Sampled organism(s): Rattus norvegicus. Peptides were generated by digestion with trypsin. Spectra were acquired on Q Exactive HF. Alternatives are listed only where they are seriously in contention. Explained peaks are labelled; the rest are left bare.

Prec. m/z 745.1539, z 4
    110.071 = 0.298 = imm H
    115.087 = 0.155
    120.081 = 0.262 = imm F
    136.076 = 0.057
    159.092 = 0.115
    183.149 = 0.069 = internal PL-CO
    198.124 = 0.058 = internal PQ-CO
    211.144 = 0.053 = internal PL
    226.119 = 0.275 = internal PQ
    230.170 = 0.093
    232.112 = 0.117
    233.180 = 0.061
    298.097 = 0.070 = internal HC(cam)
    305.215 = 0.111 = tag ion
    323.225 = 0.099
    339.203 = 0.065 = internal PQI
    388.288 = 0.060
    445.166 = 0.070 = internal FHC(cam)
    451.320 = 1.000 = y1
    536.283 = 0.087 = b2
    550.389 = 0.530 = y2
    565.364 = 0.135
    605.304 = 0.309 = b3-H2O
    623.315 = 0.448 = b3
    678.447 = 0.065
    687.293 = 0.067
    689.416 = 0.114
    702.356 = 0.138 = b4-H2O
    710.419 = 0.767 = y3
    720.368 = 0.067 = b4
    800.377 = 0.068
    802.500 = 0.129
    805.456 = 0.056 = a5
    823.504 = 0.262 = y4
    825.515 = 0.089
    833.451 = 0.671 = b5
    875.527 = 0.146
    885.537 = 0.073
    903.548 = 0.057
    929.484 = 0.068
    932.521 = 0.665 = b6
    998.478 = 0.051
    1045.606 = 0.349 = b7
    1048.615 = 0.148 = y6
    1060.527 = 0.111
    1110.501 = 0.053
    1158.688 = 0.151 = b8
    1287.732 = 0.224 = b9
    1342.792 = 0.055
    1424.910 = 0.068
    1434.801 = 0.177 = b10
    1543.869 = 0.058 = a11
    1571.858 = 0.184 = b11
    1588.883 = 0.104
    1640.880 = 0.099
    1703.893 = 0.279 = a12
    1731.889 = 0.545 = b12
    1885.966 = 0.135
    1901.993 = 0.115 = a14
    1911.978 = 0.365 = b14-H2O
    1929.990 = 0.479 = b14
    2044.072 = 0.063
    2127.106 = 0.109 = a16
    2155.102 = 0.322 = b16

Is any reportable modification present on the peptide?
Yes, report a TMTpro tag on the N-terminus, carbamidomethylation on C1, carbamidomethylation on C12, carbamidomethylation on C18 and a TMTpro tag on K20.

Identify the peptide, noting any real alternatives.
(tmtpro)-C(cam)ASPLVLLEFHC(cam)PTPQIC(cam)VK(tmtpro) (confidence 0.99)